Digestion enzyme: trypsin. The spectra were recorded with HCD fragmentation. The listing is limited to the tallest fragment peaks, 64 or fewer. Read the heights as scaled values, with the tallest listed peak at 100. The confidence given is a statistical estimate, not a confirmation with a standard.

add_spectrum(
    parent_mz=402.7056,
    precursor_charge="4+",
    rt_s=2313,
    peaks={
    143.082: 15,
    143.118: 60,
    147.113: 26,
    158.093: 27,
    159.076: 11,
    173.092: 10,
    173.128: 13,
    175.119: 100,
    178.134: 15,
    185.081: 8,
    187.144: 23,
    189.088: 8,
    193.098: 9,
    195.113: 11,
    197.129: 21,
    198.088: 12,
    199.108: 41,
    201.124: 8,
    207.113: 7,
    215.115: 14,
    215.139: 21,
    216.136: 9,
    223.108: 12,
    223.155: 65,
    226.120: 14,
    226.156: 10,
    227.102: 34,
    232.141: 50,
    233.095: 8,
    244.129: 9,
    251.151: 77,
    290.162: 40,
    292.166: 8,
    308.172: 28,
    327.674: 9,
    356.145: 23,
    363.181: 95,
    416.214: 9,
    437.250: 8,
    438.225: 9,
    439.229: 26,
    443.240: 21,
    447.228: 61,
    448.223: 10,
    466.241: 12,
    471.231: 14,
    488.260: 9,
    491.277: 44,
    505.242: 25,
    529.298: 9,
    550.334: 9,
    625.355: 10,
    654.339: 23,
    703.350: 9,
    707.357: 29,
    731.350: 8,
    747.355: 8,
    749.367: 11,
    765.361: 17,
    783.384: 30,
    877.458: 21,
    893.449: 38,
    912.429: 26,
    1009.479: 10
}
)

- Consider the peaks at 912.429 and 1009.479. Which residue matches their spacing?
  The match is proline (P): gap 97.050, residue mass 97.053.

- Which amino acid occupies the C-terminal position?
  Arginine [R].

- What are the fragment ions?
  m/z 175.119: y1 +R
m/z 232.141: y2 +G
m/z 363.181: y3 +M
m/z 491.277: y4 +K
m/z 654.339: y5 +Y
m/z 327.674: y5^2+
m/z 783.384: y6 +E
m/z 912.429: y7 +E
m/z 1009.479: y8 +P
m/z 505.242: y8^2+
m/z 251.151: b2 +HL
m/z 308.172: b3 +G
m/z 471.231: b4 +Y
m/z 158.093: y1-NH3
m/z 215.115: y2-NH3
m/z 290.162: b3-H2O
m/z 223.155: a2
m/z 443.240: a4
m/z 199.108: int(PE-CO)
m/z 226.156: int(KP)
m/z 227.102: int(PE)
m/z 292.166: int(YK)
m/z 356.145: int(PEE)

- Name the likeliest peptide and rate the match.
  1) HLGYKPEEYKMGR (99%)

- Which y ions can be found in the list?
  y1, y2, y3, y4, y5, y6, y7 and y8.

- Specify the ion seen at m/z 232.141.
  m/z 232.141 represents y2, namely the last 2 residues (GR), charge 1+.

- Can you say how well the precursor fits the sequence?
  theoretical_mz=402.7054; error=+0.4 ppm.